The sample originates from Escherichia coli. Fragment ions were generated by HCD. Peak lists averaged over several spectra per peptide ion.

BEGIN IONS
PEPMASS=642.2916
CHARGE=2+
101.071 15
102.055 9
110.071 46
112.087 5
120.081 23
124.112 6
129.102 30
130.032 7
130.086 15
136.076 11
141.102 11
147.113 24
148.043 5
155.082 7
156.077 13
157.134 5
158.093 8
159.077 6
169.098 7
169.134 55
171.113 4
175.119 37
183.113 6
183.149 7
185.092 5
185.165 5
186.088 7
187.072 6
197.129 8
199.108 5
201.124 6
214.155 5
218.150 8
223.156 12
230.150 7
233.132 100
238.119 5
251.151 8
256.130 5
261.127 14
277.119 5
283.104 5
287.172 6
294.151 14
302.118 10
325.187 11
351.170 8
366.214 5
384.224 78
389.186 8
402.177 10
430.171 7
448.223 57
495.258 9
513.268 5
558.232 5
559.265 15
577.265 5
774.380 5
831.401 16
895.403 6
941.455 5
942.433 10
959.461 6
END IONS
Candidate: M[Oxidation]IQGGGFEPGM[Oxidation]K [0.99]
PTMs: oxidation on M1 and oxidation on M11
Chemical formula: C54H86N14O18S2
Monoisotopic mass: 1282.5686 Da
Intensity explained: 55%
Backbone bonds with an ion: 7 of 11
Residues the ladder does not order: M1-I2, G4-F7
Matched peaks:
147.11 y(1)
294.15 y(2)
351.17 y(3)
448.22 y(4)
577.27 y(5)
895.40 y(9)
261.13 b(2)
389.19 b(3)
129.10 y(1)-H2O
130.09 y(1)-NH3
230.15 y(2)-CH4SO
277.12 y(2)-NH3
287.17 y(3)-CH4SO
384.22 y(4)-CH4SO
513.27 y(5)-CH4SO
774.38 y(8)-CH4SO
831.40 y(9)-CH4SO
959.46 y(10)-CH4SO
197.13 b(2)-CH4SO
325.19 b(3)-CH4SO
233.13 a(2)
302.12 PGM[Oxidation] internal
101.07 immonium Q
102.06 immonium E
120.08 immonium F